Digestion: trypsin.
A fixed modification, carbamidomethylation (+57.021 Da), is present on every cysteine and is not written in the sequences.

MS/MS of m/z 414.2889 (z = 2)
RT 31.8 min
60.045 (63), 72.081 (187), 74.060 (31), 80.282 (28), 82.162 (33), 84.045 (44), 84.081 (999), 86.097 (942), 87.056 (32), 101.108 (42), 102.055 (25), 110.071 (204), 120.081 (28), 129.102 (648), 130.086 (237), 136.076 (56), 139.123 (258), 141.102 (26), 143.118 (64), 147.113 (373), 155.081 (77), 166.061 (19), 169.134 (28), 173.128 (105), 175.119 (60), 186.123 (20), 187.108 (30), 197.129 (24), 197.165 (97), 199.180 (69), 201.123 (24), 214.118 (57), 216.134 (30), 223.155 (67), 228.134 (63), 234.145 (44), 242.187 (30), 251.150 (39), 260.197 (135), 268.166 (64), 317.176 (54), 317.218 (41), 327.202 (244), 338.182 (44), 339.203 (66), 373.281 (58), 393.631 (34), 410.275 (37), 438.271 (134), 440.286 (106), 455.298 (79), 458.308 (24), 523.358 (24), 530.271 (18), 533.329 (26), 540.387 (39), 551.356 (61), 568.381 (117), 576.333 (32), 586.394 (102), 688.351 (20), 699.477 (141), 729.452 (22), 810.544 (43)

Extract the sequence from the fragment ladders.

Neutral precursor mass: 826.563 Da, from m/z 414.2889 at charge 2+.

y series (read from the C-terminus; start 19.018, water plus a proton):
y1 147.113: +128.095 = K
y2 260.197: +113.084 = L/I
y3 373.281: +113.084 = L/I
y5 586.394: +213.113 = maybe G + R, or N + V; order not shown
y6 699.477: +113.083 = L/I
The gap from the last y ion to the whole peptide (MH+) is 128.09, which corresponds to K

b ladder from the N-terminus, baseline proton = 1.007:
b2 242.187: +241.180 = maybe K + L/I; order not shown
b4 455.298: +213.111 = maybe G + R, or N + V; order not shown
b5 568.381: +113.083 = L/I
Last b ion to whole peptide (MH+, less water): 241.18 = maybe K + L/I; order not shown

The steps fix KL<213.111>LLK, where a mass stands for residues that they leave open. I and L are not distinguished.

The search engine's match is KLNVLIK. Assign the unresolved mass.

213.111 = NV (calculated 213.111)
Calculated mass 826.564 Da; observed 826.563 Da.

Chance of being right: 0.99
Matched peaks: 84.081 Imm-K-NH3; 86.097 Imm-L/I; 129.102 y1-H2O; 147.113 y1; 327.202 int(LNV); 130.086 y1-NH3; 72.081 Imm-V; 699.477 y6; 260.197 y2; 438.271 b4-NH3; 568.381 b5; 440.286 int(LNVL); 586.394 y5; 455.298 b4; 339.203 b3-NH3; 551.356 b5-NH3; 373.281 y3; 101.108 a1; 540.387 a5; 87.056 Imm-N; 242.187 b2